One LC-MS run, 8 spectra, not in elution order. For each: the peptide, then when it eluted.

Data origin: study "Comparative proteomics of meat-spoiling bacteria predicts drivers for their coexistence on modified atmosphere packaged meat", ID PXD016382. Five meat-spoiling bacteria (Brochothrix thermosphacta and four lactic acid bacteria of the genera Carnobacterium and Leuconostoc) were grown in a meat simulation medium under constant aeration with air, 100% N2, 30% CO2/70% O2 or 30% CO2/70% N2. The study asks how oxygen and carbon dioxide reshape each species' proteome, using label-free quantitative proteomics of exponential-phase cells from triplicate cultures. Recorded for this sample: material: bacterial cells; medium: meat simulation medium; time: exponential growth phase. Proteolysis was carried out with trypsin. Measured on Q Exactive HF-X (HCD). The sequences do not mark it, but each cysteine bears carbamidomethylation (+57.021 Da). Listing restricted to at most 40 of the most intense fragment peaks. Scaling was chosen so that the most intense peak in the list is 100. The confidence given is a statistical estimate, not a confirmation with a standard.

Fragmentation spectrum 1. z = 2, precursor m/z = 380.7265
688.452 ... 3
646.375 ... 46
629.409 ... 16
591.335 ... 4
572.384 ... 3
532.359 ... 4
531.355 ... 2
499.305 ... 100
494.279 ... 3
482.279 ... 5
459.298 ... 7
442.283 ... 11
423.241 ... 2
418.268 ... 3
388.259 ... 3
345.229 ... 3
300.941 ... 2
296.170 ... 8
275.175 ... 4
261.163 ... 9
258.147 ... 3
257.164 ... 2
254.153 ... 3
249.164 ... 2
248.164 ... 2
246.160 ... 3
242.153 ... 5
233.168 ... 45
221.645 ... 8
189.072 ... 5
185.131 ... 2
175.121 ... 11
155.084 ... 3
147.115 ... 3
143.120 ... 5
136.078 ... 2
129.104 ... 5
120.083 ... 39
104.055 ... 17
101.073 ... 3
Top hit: MGIALQK, probability 0.99
Identified fragments:
- 104.055: immonium M
- 629.409: y6
- 459.298: y4
- 189.072: b2
- 129.104: y1-H2O
- 275.175: y2
- 258.147: y2-NH3
- 147.115: y1
- 572.384: y5
- 388.259: y3
- 101.073: immonium Q
- 257.164: y2-H2O
Further peaks fit a co-eluting peptide: IFGPVAR [z=2] - y1 175.121, y2 246.160, b2 261.163, y3 345.229, y4 442.283, y5 499.305, y6 646.375
Elution time: 38.2 minutes

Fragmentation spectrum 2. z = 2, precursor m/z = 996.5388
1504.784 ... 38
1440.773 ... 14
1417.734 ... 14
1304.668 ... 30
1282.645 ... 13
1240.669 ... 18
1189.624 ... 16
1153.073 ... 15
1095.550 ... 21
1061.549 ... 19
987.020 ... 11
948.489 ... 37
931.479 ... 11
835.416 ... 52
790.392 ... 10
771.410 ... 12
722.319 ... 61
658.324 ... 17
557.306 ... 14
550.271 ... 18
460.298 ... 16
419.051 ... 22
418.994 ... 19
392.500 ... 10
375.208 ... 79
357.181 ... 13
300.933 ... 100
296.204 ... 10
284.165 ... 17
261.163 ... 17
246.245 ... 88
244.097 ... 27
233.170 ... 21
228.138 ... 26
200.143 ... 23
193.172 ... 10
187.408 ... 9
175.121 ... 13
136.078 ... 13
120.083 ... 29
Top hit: LFNISLDQLILGDDIM[Oxidation]R, probability 0.99
Identified fragments:
- 375.208: b3
- 722.319: y6
- 835.416: y7
- 1504.784: y13
- 948.489: y8
- 1304.668: y11
- 120.083: immonium F
- 233.170: a2
- 1061.549: y9
- 1240.669: y11-CH4SO
- 550.271: y4
- 658.324: y6-CH4SO
- 261.163: b2
- 1189.624: y10
- 1417.734: y12
- 1440.773: y13-CH4SO
- 557.306: b5-H2O
- 357.181: internal-LDQ
- 175.121: y1
- 771.410: y7-CH4SO
- 931.479: b8
Elution time: 66.9 minutes

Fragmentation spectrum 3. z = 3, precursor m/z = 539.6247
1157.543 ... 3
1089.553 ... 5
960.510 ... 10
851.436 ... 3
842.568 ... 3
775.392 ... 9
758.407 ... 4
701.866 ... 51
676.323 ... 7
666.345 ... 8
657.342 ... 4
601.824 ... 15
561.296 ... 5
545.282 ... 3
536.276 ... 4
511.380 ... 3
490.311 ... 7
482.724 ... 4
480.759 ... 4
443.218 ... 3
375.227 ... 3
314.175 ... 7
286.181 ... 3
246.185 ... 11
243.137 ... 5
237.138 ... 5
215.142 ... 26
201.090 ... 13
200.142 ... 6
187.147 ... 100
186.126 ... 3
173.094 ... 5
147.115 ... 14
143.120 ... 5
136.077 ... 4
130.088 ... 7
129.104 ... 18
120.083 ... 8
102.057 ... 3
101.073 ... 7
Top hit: TLAELEGKVDADEVK, probability 0.99
Identified fragments:
- 187.147: a2
- 701.866: y13++
- 215.142: b2
- 129.104: y1-H2O
- 601.824: y11++
- 147.115: y1
- 201.090: internal-AE
- 246.185: y2
- 960.510: y9
- 775.392: y7
- 666.345: y12++
- 314.175: internal-LAE
- 130.088: y1-NH3
- 676.323: y6
- 173.094: internal-AE-CO
- 1089.553: y10
- 243.137: internal-EL
- 561.296: y5
- 480.759: y9++
- 536.276: y10-H2O++
- 758.407: y14++
- 286.181: b3
- 545.282: y10++
- 375.227: y3
- 186.126: internal-GK
- 102.057: immonium E
- 443.218: internal-AELE
Elution time: 43.0 minutes

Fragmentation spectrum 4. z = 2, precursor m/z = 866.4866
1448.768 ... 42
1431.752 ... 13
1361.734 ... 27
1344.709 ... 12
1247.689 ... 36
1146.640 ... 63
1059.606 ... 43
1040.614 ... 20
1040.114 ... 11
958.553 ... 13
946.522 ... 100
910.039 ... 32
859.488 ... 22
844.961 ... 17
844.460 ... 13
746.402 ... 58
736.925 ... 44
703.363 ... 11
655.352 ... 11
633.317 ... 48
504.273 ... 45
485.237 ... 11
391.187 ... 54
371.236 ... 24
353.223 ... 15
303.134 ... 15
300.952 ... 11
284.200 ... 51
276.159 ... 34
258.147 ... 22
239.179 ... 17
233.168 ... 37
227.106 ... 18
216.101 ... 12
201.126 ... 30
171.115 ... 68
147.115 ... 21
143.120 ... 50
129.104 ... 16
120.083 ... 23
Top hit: GLLSNTSISILEIDEK, probability 0.99
Identified fragments:
- 946.522: y8
- 171.115: b2
- 1146.640: y10
- 746.402: y6
- 391.187: y3
- 284.200: b3
- 143.120: a2
- 633.317: y5
- 504.273: y4
- 1059.606: y9
- 1448.768: y13
- 1247.689: y11
- 276.159: y2
- 201.126: internal-LS
- 1361.734: y12
- 371.236: b4
- 859.488: y7
- 258.147: y2-H2O
- 147.115: y1
- 129.104: y1-H2O
- 303.134: internal-SNT
- 353.223: b4-H2O
- 1431.752: y13-NH3
- 216.101: internal-NT
- 1344.709: y12-NH3
- 655.352: b7-H2O
Elution time: 58.9 minutes

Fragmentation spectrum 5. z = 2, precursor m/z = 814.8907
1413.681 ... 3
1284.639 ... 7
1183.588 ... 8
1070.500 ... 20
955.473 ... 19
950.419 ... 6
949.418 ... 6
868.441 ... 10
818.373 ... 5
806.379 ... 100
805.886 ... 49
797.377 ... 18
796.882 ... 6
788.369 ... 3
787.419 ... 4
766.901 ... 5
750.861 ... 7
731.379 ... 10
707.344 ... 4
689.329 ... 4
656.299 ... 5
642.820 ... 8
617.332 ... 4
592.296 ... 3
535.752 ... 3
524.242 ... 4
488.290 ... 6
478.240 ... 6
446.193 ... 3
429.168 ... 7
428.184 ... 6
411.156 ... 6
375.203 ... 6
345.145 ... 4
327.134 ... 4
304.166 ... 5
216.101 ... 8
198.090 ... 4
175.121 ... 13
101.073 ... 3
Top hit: QSETLDSHNELAER, probability 0.99
Identified fragments:
- 806.379: prec-NH3++
- 805.886: prec-H2O++
- 1070.500: y9
- 955.473: y8
- 175.121: y1
- 731.379: y6
- 868.441: y7
- 1183.588: y10
- 642.820: y11++
- 216.101: b2
- 429.168: b4-NH3
- 750.861: y13++
- 1284.639: y11
- 375.203: y3
- 488.290: y4
- 428.184: b4-H2O
- 478.240: y8++
- 656.299: b6-H2O
- 304.166: y2
- 198.090: b2-H2O
- 327.134: b3-H2O
- 617.332: y5
- 707.344: y12++
- 345.145: b3
- 1413.681: y12
- 535.752: y9++
- 101.073: a1
- 592.296: y10++
- 446.193: b4
Elution time: 31.2 minutes

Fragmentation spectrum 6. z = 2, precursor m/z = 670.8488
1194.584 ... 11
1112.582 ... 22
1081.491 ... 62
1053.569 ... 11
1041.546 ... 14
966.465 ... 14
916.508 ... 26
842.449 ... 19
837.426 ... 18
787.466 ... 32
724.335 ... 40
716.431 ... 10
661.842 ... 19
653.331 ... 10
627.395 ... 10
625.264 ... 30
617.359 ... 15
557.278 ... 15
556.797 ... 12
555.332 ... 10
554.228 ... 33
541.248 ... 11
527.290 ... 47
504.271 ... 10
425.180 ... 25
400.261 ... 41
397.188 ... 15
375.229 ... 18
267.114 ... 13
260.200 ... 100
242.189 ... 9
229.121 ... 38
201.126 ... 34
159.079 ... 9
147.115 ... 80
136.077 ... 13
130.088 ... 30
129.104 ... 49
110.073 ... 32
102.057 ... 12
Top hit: TGEHEAVLEDLK, probability 0.99
Identified fragments:
- 260.200: y2
- 147.115: y1
- 1081.491: b10
- 129.104: y1-H2O
- 527.290: y9++
- 724.335: b7
- 229.121: internal-DL
- 201.126: internal-DL-CO
- 554.228: b5
- 787.466: y7
- 110.073: immonium H
- 625.264: b6
- 130.088: y1-NH3
- 916.508: y8
- 425.180: b4
- 661.842: prec-H2O++
- 837.426: b8
- 375.229: y3
- 617.359: y5
- 397.188: a4
- 966.465: b9
- 267.114: internal-EH
- 102.057: immonium E
- 1194.584: b11
- 1053.569: y9
- 541.248: b10++
- 504.271: y4
- 716.431: y6
- 242.189: y2-H2O
- 159.079: b2
Elution time: 37.8 minutes

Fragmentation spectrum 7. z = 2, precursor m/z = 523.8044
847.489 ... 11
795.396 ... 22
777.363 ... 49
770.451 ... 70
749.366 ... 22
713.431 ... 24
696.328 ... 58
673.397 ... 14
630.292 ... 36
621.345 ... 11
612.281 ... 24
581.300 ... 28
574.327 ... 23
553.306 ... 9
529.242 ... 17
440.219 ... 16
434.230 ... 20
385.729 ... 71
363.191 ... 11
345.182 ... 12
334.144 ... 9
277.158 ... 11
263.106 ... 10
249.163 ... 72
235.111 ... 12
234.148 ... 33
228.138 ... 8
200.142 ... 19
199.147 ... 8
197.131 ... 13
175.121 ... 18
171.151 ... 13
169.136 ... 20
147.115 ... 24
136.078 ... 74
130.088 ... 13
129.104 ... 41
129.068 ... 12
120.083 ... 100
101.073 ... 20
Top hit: LYPVNELAK, probability 0.99
Identified fragments:
- 136.078: immonium Y
- 249.163: a2
- 385.729: y7++
- 770.451: y7
- 129.104: y1-H2O
- 147.115: y1
- 574.327: y5
- 200.142: y2-H2O
- 440.219: internal-PVNE
- 673.397: y6
- 130.088: y1-NH3
- 277.158: b2
- 553.306: internal-PVNEL
Further peaks fit a co-eluting peptide: ERNETFVDFAESK [z=3] - y2 234.148, y3 363.191, y4 434.230, b4 529.242, y5 581.300, b5 630.292, y6 696.328, b6 777.363, y7 795.396
Elution time: 43.5 minutes

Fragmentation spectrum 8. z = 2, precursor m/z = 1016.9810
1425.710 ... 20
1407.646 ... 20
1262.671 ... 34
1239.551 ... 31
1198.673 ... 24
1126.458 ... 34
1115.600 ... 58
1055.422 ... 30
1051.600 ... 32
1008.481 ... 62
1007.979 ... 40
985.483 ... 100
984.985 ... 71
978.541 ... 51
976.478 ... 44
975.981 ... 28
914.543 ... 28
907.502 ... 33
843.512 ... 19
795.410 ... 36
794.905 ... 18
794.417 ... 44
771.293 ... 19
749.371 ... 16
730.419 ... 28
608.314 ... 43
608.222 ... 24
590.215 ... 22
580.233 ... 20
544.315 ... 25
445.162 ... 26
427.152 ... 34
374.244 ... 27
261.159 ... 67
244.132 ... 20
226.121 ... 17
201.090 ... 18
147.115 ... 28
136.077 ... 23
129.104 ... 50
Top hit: EAEDYYFHALSVSM[Oxidation]LNK, probability 0.99
Identified fragments:
- 985.483: prec-CH4SO++ iso1
- 984.985: prec-CH4SO++
- 261.159: y2
- 1008.481: prec-H2O++ iso1
- 1115.600: y10
- 978.541: y9
- 129.104: y1-H2O
- 794.417: y7
- 608.314: y5
- 1007.979: prec-H2O++
- 1262.671: y11
- 427.152: b4-H2O
- 1126.458: b9
- 907.502: y8
- 1051.600: y10-CH4SO
- 1239.551: b10
- 1055.422: b8
- 147.115: y1
- 914.543: y9-CH4SO
- 730.419: y7-CH4SO
- 374.244: y3
- 445.162: b4
- 544.315: y5-CH4SO
- 608.222: b5
- 1198.673: y11-CH4SO
- 136.077: immonium Y
- 590.215: b5-H2O
- 580.233: a5
- 1407.646: b12-H2O
- 244.132: y2-NH3
- 771.293: b6
- 794.905: y13++
- 201.090: b2
Elution time: 51.4 minutes